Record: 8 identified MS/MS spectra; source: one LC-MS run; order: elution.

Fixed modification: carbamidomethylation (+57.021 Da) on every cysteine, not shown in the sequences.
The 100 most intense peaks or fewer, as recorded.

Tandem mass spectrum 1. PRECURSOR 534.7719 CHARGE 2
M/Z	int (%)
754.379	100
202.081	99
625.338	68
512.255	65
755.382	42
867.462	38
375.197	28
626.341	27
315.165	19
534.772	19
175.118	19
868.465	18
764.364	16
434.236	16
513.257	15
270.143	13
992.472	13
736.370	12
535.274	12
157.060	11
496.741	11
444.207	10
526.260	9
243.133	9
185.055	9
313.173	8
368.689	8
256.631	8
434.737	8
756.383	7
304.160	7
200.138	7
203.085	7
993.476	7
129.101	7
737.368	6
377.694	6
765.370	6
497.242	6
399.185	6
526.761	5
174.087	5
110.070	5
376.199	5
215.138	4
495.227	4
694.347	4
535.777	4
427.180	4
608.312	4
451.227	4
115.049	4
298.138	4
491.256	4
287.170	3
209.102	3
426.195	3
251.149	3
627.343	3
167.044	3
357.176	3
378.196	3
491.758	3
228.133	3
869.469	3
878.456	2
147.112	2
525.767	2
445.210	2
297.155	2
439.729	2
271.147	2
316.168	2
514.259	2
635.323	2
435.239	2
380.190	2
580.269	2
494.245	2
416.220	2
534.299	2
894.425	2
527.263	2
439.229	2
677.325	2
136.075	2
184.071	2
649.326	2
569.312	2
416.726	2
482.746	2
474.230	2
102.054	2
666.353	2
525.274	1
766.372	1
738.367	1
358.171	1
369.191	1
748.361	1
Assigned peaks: 175.118 is y1 +R, 304.160 is y2 +E, 375.197 is y3 +A, 512.255 is y4 +H, 256.631 is y4²⁺, 625.338 is y5 +L, 313.173 is y5²⁺, 754.379 is y6 +E, 377.694 is y6²⁺, 867.462 is y7 +I, 434.236 is y7²⁺, 491.256 is y8²⁺ +N, 202.081 is b2 +SN, 315.165 is b3 +I, 444.207 is b4 +E, 694.347 is b6 +LH, 894.425 is b8 +AE, 358.171 is y3-NH3, 494.245 is y4-H2O, 495.227 is y4-NH3, 608.312 is y5-NH3, 736.370 is y6-H2O, 368.689 is y6-H2O²⁺, 482.746 is y8-NH3²⁺, 184.071 is b2-H2O, 185.055 is b2-NH3, 297.155 is b3-H2O, 298.138 is b3-NH3, 426.195 is b4-H2O, 427.180 is b4-NH3, 677.325 is b6-NH3, 748.361 is b7-NH3, 174.087 is a2, 287.170 is a3, 666.353 is a6, 525.767 is precursor-H2O²⁺, 526.260 is precursor-NH3²⁺, 534.772 is precursor²⁺, 200.138 is internal NI-CO, 209.102 is internal HA, 215.138 is internal IE-CO, 228.133 is internal NI, 243.133 is internal IE, 251.149 is internal LH, 357.176 is internal NIE, 380.190 is internal ELH, 451.227 is internal ELHA, 102.054 is E immonium, 110.070 is H immonium, 203.085 is b2 13C, 316.168 is b3 13C, 369.191 is y6-H2O²⁺ 13C, 376.199 is y3 13C, 378.196 is y6²⁺ 13C, 434.737 is y7²⁺ 13C, 435.239 is y7²⁺ 13C2, 445.210 is b4 13C, 491.758 is y8²⁺ 13C, 513.257 is y4 13C, 514.259 is y4 13C2, 526.761 is precursor-NH3²⁺ 13C, 527.263 is precursor-NH3²⁺ 13C2, 535.274 is precursor²⁺ 13C, 535.777 is precursor²⁺ 13C2, 626.341 is y5 13C, 627.343 is y5 13C2, 737.368 is y6-H2O 13C, 738.367 is y6-H2O 13C2, 755.382 is y6 13C, 756.383 is y6 13C2, 868.465 is y7 13C, 869.469 is y7 13C2
Plausible peptides: {"SNIELHAER": "99%"}
Modified residues: none
Share of listed intensity explained: 86%

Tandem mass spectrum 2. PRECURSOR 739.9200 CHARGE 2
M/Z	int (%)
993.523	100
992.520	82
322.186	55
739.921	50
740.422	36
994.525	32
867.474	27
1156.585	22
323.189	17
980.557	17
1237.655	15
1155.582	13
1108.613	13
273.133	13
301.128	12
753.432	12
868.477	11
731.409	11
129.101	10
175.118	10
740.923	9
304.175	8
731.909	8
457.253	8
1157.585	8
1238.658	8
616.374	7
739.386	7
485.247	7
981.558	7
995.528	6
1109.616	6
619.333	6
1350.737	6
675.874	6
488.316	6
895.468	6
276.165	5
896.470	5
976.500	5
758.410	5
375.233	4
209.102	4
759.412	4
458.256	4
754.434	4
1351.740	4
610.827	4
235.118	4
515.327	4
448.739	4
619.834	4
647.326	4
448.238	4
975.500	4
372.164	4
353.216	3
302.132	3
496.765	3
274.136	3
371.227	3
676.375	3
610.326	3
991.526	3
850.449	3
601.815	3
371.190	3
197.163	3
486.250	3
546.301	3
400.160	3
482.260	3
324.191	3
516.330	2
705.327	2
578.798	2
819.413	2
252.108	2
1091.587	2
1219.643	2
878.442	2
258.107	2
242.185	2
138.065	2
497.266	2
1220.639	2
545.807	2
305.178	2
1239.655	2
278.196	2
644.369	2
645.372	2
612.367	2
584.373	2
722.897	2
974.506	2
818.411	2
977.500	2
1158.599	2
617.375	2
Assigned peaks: 175.118 is y1 +R, 276.165 is y2 +T, 375.233 is y3 +V, 488.316 is y4 +L, 616.374 is y5 +Q, 753.432 is y6 +H, 867.474 is y7 +N, 980.557 is y8 +I, 1108.613 is y9 +Q, 1237.655 is y10 +E, 619.333 is y10²⁺, 1350.737 is y11 +L, 675.874 is y11²⁺, 242.185 is b2 +KL, 371.227 is b3 +E, 612.367 is b5 +QI, 991.526 is b8 +NHQ, 850.449 is y7-NH3, 1091.587 is y9-NH3, 545.807 is y9-H2O²⁺, 546.301 is y9-NH3²⁺, 1219.643 is y10-H2O, 610.326 is y10-H2O²⁺, 353.216 is b3-H2O, 482.260 is b4-NH3, 974.506 is b8-NH3, 584.373 is a5, 731.409 is precursor-NH3²⁺, 739.921 is precursor²⁺, 371.190 is internal LEQ, 610.827 is y10-H2O²⁺ 13C, 617.375 is y5 13C, 619.834 is y10²⁺ 13C, 676.375 is y11²⁺ 13C, 731.909 is precursor-NH3²⁺ 13C, 740.422 is precursor²⁺ 13C, 740.923 is precursor²⁺ 13C2, 754.434 is y6 13C, 868.477 is y7 13C, 981.558 is y8 13C, 1109.616 is y9 13C, 1220.639 is y10-H2O 13C, 1238.658 is y10 13C, 1239.655 is y10 13C2, 1351.740 is y11 13C
Plausible peptides: {"KLEQINHQLVTR": "99%"}
Modified residues: none
Share of listed intensity explained: 40%

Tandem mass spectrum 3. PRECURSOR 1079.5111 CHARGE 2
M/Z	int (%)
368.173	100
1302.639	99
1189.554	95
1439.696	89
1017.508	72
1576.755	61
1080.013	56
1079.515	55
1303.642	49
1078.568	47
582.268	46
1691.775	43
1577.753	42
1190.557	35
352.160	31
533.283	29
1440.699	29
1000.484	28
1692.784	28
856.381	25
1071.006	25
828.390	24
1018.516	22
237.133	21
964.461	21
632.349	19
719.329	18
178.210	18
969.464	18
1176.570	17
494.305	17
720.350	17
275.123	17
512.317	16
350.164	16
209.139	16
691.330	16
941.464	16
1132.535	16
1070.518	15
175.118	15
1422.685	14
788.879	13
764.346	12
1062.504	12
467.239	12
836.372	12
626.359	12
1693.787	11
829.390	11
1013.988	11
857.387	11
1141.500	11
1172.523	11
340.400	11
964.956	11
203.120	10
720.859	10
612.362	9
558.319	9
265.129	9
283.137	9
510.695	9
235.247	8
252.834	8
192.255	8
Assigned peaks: 175.118 is y1 +R, 533.283 is y4 +MLN, 632.349 is y5 +V, 1017.508 is y8 +QQE, 1132.535 is y9 +D, 1189.554 is y10 +G, 1302.639 is y11 +L, 1439.696 is y12 +H, 720.350 is y12²⁺, 1576.755 is y13 +H, 788.879 is y13²⁺, 1691.775 is y14 +D, 964.461 is y16²⁺ +HV, 1013.988 is y17²⁺ +V, 368.173 is b3 +MVH, 467.239 is b4 +V, 582.268 is b5 +D, 719.329 is b6 +H, 856.381 is b7 +H, 969.464 is b8 +L, 1141.500 is b10 +GD, 1000.484 is y8-NH3, 1172.523 is y10-NH3, 1422.685 is y12-NH3, 350.164 is b3-H2O, 203.120 is a2, 691.330 is a6, 828.390 is a7, 1070.518 is precursor-H2O²⁺, 1071.006 is precursor-NH3²⁺, 1079.515 is precursor²⁺, 209.139 is internal VH-CO, 237.133 is internal VH, 275.123 is internal HH, 352.160 is internal HVD, 720.859 is y12²⁺ 13C, 829.390 is a7 13C, 857.387 is b7 13C, 964.956 is y16²⁺ 13C, 1018.516 is y8 13C, 1080.013 is precursor²⁺ 13C, 1190.557 is y10 13C, 1303.642 is y11 13C, 1440.699 is y12 13C, 1577.753 is y13 13C, 1692.784 is y14 13C, 1693.787 is y14 13C2
Plausible peptides: {"MVHVDHHLGDQQEVMLNR": "99%"}
Modified residues: none
Share of listed intensity explained: 85%

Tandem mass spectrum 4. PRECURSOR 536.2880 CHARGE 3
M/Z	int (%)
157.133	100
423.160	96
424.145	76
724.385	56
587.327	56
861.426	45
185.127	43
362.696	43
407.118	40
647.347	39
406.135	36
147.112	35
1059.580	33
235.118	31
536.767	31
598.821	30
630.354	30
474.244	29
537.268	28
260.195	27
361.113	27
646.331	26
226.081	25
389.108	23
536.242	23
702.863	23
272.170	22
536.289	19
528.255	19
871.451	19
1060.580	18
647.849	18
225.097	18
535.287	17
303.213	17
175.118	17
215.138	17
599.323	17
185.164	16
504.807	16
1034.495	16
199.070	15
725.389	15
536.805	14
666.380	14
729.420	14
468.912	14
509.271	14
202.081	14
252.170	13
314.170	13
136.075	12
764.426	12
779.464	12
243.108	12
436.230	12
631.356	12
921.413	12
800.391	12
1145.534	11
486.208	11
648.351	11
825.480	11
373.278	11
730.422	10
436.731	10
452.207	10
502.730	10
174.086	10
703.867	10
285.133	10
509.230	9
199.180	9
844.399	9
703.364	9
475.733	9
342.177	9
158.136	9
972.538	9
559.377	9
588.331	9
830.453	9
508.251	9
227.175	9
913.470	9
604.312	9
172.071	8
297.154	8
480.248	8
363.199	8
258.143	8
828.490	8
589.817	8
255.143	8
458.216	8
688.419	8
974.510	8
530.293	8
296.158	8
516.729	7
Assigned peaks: 147.112 is y1 +K, 260.195 is y2 +I, 373.278 is y3 +L, 559.377 is y5 +SV, 688.419 is y6 +E, 825.480 is y7 +H, 972.538 is y8 +F, 1059.580 is y9 +S, 530.293 is y9²⁺, 598.821 is y10²⁺ +H, 647.347 is y11²⁺ +P, 185.127 is b2 +AI, 314.170 is b3 +E, 589.817 is y10-H2O²⁺, 702.863 is y12-H2O²⁺, 296.158 is b3-H2O, 157.133 is a2, 536.289 is precursor³⁺, 158.136 is a2 13C, 599.323 is y10²⁺ 13C, 647.849 is y11²⁺ 13C, 648.351 is y11²⁺ 13C2, 703.364 is y12-H2O²⁺ 13C, 703.867 is y12-H2O²⁺ 13C2, 1060.580 is y9 13C
Plausible peptides: {"AIEPHSFHESVLIK": "99%"}
Modified residues: none
Share of listed intensity explained: 27%
Apparently also in the isolation window: GNAVVPLTGSR [z=2] - 172.071 is b2, 175.118 is y1, 243.108 is b3, 342.177 is b4, 630.354 is y6, 729.420 is y7, 828.490 is y8

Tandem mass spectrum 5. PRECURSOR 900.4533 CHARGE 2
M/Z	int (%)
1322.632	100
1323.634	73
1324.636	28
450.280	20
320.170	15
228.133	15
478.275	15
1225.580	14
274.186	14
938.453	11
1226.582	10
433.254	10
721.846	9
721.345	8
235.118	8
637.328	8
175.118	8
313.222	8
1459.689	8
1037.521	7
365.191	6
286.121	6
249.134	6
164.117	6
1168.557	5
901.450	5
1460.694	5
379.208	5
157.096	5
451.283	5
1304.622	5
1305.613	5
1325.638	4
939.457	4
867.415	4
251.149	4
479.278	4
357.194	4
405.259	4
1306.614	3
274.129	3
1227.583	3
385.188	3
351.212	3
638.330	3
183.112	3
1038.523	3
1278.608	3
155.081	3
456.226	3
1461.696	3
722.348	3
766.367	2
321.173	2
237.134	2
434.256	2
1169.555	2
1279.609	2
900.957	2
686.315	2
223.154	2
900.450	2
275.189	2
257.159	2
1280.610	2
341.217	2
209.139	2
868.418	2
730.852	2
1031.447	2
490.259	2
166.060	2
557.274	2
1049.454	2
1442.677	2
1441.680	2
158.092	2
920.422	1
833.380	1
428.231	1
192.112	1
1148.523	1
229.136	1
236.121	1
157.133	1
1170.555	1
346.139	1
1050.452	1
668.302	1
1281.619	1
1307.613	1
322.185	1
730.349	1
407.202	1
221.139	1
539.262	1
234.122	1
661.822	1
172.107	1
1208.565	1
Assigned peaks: 175.118 is y1 +R, 274.186 is y2 +V, 490.259 is y4 +SE, 637.328 is y5 +F, 766.367 is y6 +E, 867.415 is y7 +T, 938.453 is y8 +A, 1037.521 is y9 +V, 1168.557 is y10 +M, 1225.580 is y11 +G, 1322.632 is y12 +P, 661.822 is y12²⁺, 1459.689 is y13 +H, 730.349 is y13²⁺, 157.096 is b2 +VG, 228.133 is b3 +A, 341.217 is b4 +I, 478.275 is b5 +H, 158.092 is y1-NH3, 257.159 is y2-NH3, 1208.565 is y11-NH3, 1304.622 is y12-H2O, 1441.680 is y13-H2O, 1442.677 is y13-NH3, 721.345 is y13-H2O²⁺, 313.222 is a4, 450.280 is a5, 900.450 is precursor²⁺, 155.081 is internal PG, 223.154 is internal IH-CO, 235.118 is internal HP, 251.149 is internal IH, 286.121 is internal PGM, 322.185 is internal AIH, 379.208 is internal GAIH, 385.188 is internal PGMV, 456.226 is internal PGMVA, 557.274 is internal PGMVAT, 229.136 is b3 13C, 236.121 is internal HP 13C, 275.189 is y2 13C, 451.283 is a5 13C, 479.278 is b5 13C, 638.330 is y5 13C, 721.846 is y13-H2O²⁺ 13C, 722.348 is y13-H2O²⁺ 13C2, 730.852 is y13²⁺ 13C, 868.418 is y7 13C, 900.957 is precursor²⁺ 13C, 939.457 is y8 13C, 1038.523 is y9 13C, 1169.555 is y10 13C, 1170.555 is y10 13C2, 1226.582 is y11 13C, 1227.583 is y11 13C2, 1323.634 is y12 13C, 1324.636 is y12 13C2, 1325.638 is y12 13C3, 1460.694 is y13 13C, 1461.696 is y13 13C2
Plausible peptides: {"VGAIHPGMVATEFSEVR": "99%"}
Modified residues: none
Share of listed intensity explained: 81%

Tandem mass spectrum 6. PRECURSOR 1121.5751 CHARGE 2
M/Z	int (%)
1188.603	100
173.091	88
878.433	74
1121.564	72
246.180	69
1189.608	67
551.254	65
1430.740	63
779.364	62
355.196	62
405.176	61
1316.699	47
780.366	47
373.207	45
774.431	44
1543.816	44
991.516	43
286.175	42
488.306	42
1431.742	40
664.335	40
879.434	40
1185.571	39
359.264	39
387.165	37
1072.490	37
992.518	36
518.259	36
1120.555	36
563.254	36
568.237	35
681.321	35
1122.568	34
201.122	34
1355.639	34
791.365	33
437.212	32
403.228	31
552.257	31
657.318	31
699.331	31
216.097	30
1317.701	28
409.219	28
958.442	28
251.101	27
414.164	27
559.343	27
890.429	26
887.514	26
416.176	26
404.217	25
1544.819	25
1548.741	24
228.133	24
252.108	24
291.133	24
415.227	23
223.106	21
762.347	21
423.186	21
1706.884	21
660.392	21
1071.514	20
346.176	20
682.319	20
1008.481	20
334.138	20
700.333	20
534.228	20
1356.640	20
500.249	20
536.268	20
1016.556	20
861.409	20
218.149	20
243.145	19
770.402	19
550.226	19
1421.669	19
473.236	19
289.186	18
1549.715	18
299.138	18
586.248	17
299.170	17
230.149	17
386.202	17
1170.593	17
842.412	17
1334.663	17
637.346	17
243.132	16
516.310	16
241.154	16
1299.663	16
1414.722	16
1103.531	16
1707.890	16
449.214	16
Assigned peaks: 246.180 is y2 +VK, 359.264 is y3 +I, 488.306 is y4 +E, 559.343 is y5 +A, 660.392 is y6 +T, 774.431 is y7 +N, 887.514 is y8 +I, 1016.556 is y9 +E, 1188.603 is y11 +GD, 1316.699 is y12 +K, 1430.740 is y13 +N, 1543.816 is y14 +L, 1706.884 is y15 +Y, 173.091 is b2 +TA, 286.175 is b3 +I, 373.207 is b4 +S, 536.268 is b5 +Y, 699.331 is b6 +Y, 1355.639 is b12, 842.412 is b15²⁺ +INT, 1170.593 is y11-H2O, 1299.663 is y12-NH3, 355.196 is b4-H2O, 518.259 is b5-H2O, 681.321 is b6-H2O, 414.164 is internal SYY, 416.176 is internal NTAE, 682.319 is b6-H2O 13C, 700.333 is b6 13C, 1189.608 is y11 13C, 1317.701 is y12 13C, 1356.640 is b12 13C, 1431.742 is y13 13C, 1544.819 is y14 13C, 1707.890 is y15 13C
Plausible peptides: {"TAISYYLNKGDEINTAEIVK": "99%"}
Modified residues: none
Share of listed intensity explained: 41%

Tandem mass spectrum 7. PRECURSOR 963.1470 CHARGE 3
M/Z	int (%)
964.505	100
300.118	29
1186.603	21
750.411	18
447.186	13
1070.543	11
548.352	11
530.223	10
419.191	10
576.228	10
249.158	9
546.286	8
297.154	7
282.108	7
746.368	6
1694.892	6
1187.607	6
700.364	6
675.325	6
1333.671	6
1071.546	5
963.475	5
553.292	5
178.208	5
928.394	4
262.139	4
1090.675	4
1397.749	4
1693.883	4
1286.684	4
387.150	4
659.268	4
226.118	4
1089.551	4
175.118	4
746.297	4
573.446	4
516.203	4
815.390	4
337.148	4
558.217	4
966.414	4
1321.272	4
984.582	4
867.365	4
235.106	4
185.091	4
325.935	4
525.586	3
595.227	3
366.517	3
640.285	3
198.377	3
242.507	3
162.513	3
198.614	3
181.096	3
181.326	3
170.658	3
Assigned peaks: 262.139 is y2 +DK, 553.292 is y4 +YK, 700.364 is y5 +F, 815.390 is y6 +D, 1070.543 is y9 +AAL, 1397.749 is y12 +LTI, 1693.883 is y16, 867.365 is b7, 966.414 is b8 +V, 249.158 is a2, 1071.546 is y9 13C, 1694.892 is y16 13C
Plausible peptides: {"LYNEEAM[Oxidation]VVEPAGALTIAALDFYKDK": "90%"}
Modified residues: oxidation on M7
Share of listed intensity explained: 15%

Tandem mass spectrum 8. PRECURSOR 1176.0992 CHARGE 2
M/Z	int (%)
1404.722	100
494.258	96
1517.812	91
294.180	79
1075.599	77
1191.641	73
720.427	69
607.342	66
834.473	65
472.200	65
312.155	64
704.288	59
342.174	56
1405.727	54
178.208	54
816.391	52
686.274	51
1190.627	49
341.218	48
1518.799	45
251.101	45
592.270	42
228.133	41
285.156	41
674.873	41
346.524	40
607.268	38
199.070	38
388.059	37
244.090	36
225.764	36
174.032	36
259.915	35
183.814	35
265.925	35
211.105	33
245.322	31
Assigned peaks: 294.180 is y2 +FK, 494.258 is y4 +AE, 607.342 is y5 +I, 720.427 is y6 +L, 834.473 is y7 +N, 1075.599 is y10 +AAV, 1190.627 is y11 +D, 1404.722 is y13 +DV, 1517.812 is y14 +L, 607.268 is b5, 312.155 is b3-H2O, 704.288 is b6-NH3, 816.391 is b7-H2O, 228.133 is internal NL, 251.101 is internal SY, 285.156 is internal AVN, 341.218 is internal NLL, 342.174 is internal NNL, 1405.727 is y13 13C
Plausible peptides: {"ELSYNNLLDVDAAVNLIAEFK": "99%"}
Modified residues: none
Share of listed intensity explained: 61%

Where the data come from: organism=Flavobacterium johnsoniae UW101. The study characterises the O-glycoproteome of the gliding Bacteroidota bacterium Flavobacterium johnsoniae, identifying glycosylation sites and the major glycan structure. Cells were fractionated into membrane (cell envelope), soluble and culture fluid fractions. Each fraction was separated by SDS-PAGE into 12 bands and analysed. Conditions of this sample: strain: UW101; material: soluble fraction; extract: SDS-PAGE gel bands, trypsin digest. Protease: trypsin. Spectra were acquired on Orbitrap Fusion Lumos.